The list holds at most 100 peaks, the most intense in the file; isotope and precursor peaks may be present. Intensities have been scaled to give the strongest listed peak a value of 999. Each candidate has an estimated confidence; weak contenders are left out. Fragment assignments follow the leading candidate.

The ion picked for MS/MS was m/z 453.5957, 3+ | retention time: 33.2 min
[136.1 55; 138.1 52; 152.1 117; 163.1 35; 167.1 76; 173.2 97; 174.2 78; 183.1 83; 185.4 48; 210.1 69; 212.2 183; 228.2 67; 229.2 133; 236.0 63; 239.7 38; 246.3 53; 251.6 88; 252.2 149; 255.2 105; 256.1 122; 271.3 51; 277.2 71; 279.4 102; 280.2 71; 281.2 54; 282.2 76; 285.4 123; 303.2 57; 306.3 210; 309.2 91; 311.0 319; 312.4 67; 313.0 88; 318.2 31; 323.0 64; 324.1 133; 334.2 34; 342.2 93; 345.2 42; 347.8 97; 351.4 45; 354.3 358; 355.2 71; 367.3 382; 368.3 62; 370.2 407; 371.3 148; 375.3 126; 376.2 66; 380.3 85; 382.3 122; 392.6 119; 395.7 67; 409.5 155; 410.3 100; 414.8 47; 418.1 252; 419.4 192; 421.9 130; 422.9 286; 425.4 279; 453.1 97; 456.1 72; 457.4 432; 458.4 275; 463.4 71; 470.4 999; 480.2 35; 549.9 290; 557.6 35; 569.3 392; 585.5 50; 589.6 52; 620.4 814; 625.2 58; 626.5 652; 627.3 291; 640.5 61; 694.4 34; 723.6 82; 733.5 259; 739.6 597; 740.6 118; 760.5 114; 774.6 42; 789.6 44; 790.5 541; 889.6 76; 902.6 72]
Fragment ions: y_2 = 246.3, y_4 = 457.4, y_5 = 620.4, y_5++ = 311.0, y_6 = 733.5, y_6++ = 367.3, y_7 = 790.5, y_8 = 889.6, b_4 = 470.4, b_5 = 569.3, b_6 = 626.5, b_7 = 739.6, b_7++ = 370.2, b_8 = 902.6, y_2-H2O = 228.2, b_3-NH3 = 354.3, y_2-NH3 or y_4++ = 229.2, Imm-Y = 136.1, b_3-NH3 isotope = 355.2, b_6 isotope = 627.3, b_7 isotope = 740.6
Best candidate: IEQVVGLYPNVK [99%]
Elemental formula: C63H103N15O18
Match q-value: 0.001
From protein: Protein transporter, outer bacterial membrane secretin (Secretin) family (MXAN_3106, Q1D7R4)
Stretches of unproven order: I1-V4, P9-N10, V11-K12

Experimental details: Experimental condition: organism: Myxococcus xanthus; strain: DK1622; material: cell envelope. The proteins were cleaved with trypsin. Setup: LTQ Orbitrap Elite, CID. Fragment tolerance: 0.5 m/z.